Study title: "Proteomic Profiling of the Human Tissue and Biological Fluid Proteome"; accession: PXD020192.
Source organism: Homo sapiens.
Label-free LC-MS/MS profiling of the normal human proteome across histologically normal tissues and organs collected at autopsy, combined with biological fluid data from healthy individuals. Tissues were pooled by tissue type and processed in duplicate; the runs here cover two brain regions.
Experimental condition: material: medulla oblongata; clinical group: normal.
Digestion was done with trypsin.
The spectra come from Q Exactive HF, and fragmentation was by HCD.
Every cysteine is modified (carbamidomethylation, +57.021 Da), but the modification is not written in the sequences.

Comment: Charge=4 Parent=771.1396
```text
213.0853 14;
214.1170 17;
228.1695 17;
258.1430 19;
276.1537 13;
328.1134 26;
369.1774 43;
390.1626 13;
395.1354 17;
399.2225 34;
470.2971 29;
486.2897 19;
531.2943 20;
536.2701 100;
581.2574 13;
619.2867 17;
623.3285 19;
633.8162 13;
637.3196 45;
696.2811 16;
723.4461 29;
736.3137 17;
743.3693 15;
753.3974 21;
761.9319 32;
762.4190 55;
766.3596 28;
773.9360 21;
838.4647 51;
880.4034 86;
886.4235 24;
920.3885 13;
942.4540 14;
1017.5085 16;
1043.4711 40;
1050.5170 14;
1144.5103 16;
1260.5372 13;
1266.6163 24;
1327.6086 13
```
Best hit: TIREEQEYEEEVEEEPRPAAKPPVVK, probability 0.40; another sequence or form, probability 0.60
Fragment matches: 886.4235 [b7], 773.9360 [y14++], 228.1695 [y2-H2O], 581.2574 [b9-NH3++]